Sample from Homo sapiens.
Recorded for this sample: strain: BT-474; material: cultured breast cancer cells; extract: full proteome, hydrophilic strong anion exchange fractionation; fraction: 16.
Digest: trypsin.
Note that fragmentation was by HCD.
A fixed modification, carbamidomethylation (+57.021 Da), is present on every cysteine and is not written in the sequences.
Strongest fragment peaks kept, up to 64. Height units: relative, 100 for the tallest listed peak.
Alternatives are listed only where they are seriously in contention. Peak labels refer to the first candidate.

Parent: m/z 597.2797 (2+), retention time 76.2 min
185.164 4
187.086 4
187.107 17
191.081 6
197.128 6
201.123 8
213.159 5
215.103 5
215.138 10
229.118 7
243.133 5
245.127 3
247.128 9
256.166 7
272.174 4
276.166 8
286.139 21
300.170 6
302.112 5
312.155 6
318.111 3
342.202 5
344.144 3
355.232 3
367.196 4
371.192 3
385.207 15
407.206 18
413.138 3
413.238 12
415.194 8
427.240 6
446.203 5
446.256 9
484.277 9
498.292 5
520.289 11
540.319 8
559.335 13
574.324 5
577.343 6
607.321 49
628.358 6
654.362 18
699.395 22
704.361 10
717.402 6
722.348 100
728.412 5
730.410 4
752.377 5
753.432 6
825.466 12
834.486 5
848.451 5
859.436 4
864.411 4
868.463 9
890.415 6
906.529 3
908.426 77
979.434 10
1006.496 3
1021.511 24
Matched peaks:
201.123: internal SI
272.174: internal LW-28
276.166: y2
286.139: b2
300.170: internal LW
302.112: internal WD
407.206: y3
415.194: internal LWD
446.203: y7-17^2
520.289: y4
607.321: y5
722.348: y6
890.415: y7-18
908.426: y7
1021.511: y8
Putative peptide: (+43.01)-ELWDSIMTR
Chance of being right: 0.99
Next best: none
Elemental formula: C51H80N14O17S | Mass error: -8.2 ppm | Explained intensity: 50% | Bond coverage: 7 of 8 | Observed mass: 1192.545 Da | Order taken from the database: T8-R9